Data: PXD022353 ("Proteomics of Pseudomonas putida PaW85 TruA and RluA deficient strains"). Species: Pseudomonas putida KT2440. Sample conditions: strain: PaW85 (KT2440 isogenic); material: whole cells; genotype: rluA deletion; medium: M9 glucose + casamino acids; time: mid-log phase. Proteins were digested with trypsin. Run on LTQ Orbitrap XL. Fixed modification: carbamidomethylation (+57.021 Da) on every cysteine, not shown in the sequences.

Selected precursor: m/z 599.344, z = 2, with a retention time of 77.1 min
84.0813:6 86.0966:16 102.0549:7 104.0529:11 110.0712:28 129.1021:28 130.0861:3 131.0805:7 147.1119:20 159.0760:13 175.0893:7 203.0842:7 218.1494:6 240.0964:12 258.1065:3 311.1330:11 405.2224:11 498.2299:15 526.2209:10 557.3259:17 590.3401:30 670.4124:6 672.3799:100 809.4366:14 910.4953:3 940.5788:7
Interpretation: EQAAKLPELAK [99%]
Modified residues: none | Calculated mass: 1196.6765 Da | Intensity explained: 43% | From protein: Adenylosuccinate lyase (purB, Q88FR7) | Organism: Pseudomonas putida | Measured neutral mass: 1196.673 Da | Order taken from the database: E1-Q2, A3-K5, P7-L9
Ions assigned: K-NH3 immonium at 84.0813; L/I immonium at 86.0966; a1 at 102.0549; y1-H2O at 129.1021; y1-NH3 at 130.0861; y1 at 147.1119; y2 at 218.1494; b2-H2O at 240.0964; b2 at 258.1065; b3-H2O at 311.1330; y5 at 557.3259; precursor-H2O²⁺ at 590.3401; y6 at 670.4124; y9 at 940.5788